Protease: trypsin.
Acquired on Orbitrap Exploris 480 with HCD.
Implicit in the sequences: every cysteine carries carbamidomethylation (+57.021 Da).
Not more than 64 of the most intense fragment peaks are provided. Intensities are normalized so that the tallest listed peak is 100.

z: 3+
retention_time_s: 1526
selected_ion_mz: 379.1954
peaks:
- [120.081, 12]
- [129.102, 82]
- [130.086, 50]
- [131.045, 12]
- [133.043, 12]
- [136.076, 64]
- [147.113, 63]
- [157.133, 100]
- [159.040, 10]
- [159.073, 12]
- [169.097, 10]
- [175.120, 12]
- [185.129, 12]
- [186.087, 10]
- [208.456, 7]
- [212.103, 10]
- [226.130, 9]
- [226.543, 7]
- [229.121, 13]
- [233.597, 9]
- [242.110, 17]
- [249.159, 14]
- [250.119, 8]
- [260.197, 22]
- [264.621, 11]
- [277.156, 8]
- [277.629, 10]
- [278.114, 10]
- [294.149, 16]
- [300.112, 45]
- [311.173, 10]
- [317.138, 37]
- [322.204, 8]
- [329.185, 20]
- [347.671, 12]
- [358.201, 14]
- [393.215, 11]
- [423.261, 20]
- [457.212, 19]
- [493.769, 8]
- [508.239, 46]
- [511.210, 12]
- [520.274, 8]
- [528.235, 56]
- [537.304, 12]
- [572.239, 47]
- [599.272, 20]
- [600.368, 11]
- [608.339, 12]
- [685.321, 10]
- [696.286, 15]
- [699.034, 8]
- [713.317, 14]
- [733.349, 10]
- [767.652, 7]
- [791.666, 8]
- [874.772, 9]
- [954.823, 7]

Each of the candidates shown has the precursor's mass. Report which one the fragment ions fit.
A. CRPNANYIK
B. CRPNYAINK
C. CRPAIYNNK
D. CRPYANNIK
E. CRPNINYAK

CRPNANYIK, listed as A. For the b and y ions, the match counts are 11 for A, 6 for B, 3 for C, 4 for D and 6 for E.

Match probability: 0.99
Peaks accounted for: 129.102 y1-H2O | 130.086 y1-NH3 | 133.043 a1 | 136.076 immonium Y | 147.113 y1 | 159.073 b2^2+ | 186.087 internal NA | 212.103 internal PN | 249.159 internal YI-CO | 250.119 internal NY-CO | 260.197 y2 | 264.621 b4^2+ | 277.156 internal YI | 278.114 internal NY | 300.112 b2-NH3 | 317.138 b2 | 423.261 y3 | 511.210 b4-NH3 | 520.274 y4-NH3 | 528.235 b4 | 537.304 y4 | 599.272 b5 | 608.339 y5 | 685.321 a6 | 696.286 b6-NH3 | 713.317 b6